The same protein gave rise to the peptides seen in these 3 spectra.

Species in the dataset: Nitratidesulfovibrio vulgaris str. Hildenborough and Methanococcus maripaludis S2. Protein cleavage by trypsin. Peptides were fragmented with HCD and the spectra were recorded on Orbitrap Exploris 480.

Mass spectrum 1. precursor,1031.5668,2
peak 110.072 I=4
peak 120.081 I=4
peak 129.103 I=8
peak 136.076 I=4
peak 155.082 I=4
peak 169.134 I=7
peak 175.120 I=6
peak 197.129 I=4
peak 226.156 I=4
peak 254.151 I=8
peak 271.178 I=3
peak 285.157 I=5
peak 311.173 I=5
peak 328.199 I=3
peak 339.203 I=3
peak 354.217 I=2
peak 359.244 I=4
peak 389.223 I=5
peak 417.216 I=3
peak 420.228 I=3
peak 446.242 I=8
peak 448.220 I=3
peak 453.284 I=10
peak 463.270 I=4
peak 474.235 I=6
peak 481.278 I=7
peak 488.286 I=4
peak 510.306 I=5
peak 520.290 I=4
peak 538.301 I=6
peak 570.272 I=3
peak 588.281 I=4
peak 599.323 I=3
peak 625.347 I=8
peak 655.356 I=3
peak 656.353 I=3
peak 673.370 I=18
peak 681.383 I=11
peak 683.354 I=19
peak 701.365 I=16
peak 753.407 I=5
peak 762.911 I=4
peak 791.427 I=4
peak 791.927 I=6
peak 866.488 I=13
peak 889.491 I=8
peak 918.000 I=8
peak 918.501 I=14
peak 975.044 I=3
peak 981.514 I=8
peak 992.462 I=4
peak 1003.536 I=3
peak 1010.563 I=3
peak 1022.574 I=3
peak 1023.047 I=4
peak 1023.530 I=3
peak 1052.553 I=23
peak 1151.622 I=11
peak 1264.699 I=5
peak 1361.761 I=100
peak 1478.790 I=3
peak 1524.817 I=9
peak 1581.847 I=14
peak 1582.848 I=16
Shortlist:
#1 GGIGPVGYPLVADIQHELAR, probability 99%
Explained peaks:
| m/z | ion |
|---|---|
| 175.12 | y1 |
| 359.24 | y3 |
| 488.29 | y4 |
| 625.35 | y5 |
| 753.41 | y6 |
| 866.49 | y7 |
| 981.51 | y8 |
| 1052.55 | y9 |
| 1151.62 | y10 |
| 1264.70 | y11 |
| 1361.76 | y12 |
| 681.38 | y12++ |
| 1524.82 | y13 |
| 762.91 | y13++ |
| 1581.85 | y14 |
| 791.43 | y14++ |
| 889.49 | y16++ |
| 918.00 | y17++ |
| 285.16 | b4 |
| 481.28 | b6 |
| 538.30 | b7 |
| 701.37 | b8 |
| 1010.56 | b11 |
| 463.27 | b6-H2O |
| 520.29 | b7-H2O |
| 683.35 | b8-H2O |
| 453.28 | a6 |
| 510.31 | a7 |
| 673.37 | a8 |
| 1023.05 | precursor-NH3++ |
| 155.08 | internal GP |
| 169.13 | internal PV-CO |
| 197.13 | internal PV |
| 254.15 | internal GPV |
| 311.17 | internal GPVG |
| 417.22 | internal PVGY |
| 110.07 | imm. H |
| 136.08 | imm. Y |
| 791.93 | y14++ isotope |
| 918.50 | y17++ isotope |
| 1582.85 | y14 isotope |

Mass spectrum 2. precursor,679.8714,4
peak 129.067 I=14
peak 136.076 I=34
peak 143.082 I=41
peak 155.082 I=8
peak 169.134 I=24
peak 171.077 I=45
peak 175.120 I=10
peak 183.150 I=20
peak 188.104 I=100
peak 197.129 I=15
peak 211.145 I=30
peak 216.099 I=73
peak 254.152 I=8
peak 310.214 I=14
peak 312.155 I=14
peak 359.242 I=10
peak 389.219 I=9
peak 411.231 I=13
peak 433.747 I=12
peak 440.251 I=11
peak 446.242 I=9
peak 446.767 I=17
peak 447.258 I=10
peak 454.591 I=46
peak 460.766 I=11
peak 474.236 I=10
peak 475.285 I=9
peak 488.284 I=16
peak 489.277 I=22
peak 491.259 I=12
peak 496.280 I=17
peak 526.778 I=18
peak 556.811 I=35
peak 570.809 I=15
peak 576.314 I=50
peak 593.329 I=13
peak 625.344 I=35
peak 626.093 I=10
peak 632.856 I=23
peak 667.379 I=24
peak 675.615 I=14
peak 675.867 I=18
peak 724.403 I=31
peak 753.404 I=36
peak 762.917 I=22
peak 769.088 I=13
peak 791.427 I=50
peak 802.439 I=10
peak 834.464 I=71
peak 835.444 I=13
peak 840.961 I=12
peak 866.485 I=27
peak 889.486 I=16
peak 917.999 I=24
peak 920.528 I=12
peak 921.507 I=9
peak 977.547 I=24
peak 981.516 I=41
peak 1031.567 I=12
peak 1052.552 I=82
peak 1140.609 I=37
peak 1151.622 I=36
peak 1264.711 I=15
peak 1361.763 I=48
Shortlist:
#1 NTPVDKGGIGPVGYPLVADIQHELAR, probability 99%
Explained peaks:
| m/z | ion |
|---|---|
| 175.12 | y1 |
| 359.24 | y3 |
| 488.28 | y4 |
| 625.34 | y5 |
| 753.40 | y6 |
| 866.49 | y7 |
| 433.75 | y7++ |
| 981.52 | y8 |
| 491.26 | y8++ |
| 1052.55 | y9 |
| 526.78 | y9++ |
| 1151.62 | y10 |
| 576.31 | y10++ |
| 1264.71 | y11 |
| 632.86 | y11++ |
| 1361.76 | y12 |
| 454.59 | y12+++ |
| 762.92 | y13++ |
| 791.43 | y14++ |
| 840.96 | y15++ |
| 889.49 | y16++ |
| 593.33 | y16+++ |
| 918.00 | y17++ |
| 1031.57 | y20++ |
| 769.09 | y22+++ |
| 834.46 | y24+++ |
| 626.09 | y24++++ |
| 216.10 | b2 |
| 188.10 | a2 |
| 675.62 | precursor-NH3++++ |
| 155.08 | internal GP |
| 169.13 | internal PV-CO |
| 183.15 | internal PL-CO |
| 197.13 | internal PV |
| 211.15 | internal PL |
| 254.15 | internal GPV |
| 310.21 | internal PLV |
| 312.16 | internal PVD |
| 440.25 | internal PVDK |
| 496.28 | internal PLVAD |
| 136.08 | imm. Y |
| 675.87 | precursor-NH3++++ isotope |

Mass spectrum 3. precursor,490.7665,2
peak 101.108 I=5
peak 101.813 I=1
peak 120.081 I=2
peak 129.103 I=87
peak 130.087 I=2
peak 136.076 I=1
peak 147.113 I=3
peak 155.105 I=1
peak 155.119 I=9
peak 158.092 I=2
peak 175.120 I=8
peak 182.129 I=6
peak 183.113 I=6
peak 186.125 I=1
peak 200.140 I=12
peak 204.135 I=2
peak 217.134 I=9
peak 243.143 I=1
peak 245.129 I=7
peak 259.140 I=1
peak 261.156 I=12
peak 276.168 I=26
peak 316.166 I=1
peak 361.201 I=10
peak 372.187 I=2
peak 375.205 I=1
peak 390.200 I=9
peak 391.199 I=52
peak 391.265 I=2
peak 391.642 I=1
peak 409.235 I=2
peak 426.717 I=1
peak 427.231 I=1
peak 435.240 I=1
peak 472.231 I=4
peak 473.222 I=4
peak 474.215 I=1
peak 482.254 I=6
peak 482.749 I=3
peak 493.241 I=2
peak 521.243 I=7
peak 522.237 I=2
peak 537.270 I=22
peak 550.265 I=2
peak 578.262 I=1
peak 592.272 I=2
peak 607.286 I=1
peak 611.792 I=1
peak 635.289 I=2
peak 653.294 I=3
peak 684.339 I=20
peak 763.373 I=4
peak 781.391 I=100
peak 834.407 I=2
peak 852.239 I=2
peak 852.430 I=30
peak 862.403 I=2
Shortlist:
#1 KAPFFEGGK, probability 99%
Explained peaks:
| m/z | ion |
|---|---|
| 147.11 | y1 |
| 204.14 | y2 |
| 261.16 | y3 |
| 390.20 | y4 |
| 537.27 | y5 |
| 684.34 | y6 |
| 781.39 | y7 |
| 391.20 | y7++ |
| 852.43 | y8 |
| 426.72 | y8++ |
| 200.14 | b2 |
| 129.10 | y1-H2O |
| 130.09 | y1-NH3 |
| 186.13 | y2-H2O |
| 372.19 | y4-H2O |
| 763.37 | y7-H2O |
| 182.13 | b2-H2O |
| 183.11 | b2-NH3 |
| 427.23 | b4-NH3 |
| 101.11 | a1 |
| 482.25 | precursor-NH3++ |
| 217.13 | internal PF-CO |
| 245.13 | internal PF |
| 316.17 | internal APF |
| 521.24 | internal PFFE |
| 578.26 | internal PFFEG |
| 635.29 | internal PFFEGG |
| 120.08 | imm. F |

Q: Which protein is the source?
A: Thioredoxin peroxidase (DVU_2247, Q729V1, Nitratidesulfovibrio vulgaris).

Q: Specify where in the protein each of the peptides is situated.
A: KAPFFEGGK (8-16), NTPVDKGGIGPVGYPLVADIQHELAR (92-117), GGIGPVGYPLVADIQHELAR (98-117).

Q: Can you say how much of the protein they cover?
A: They cover 35 of 204 residues (17%).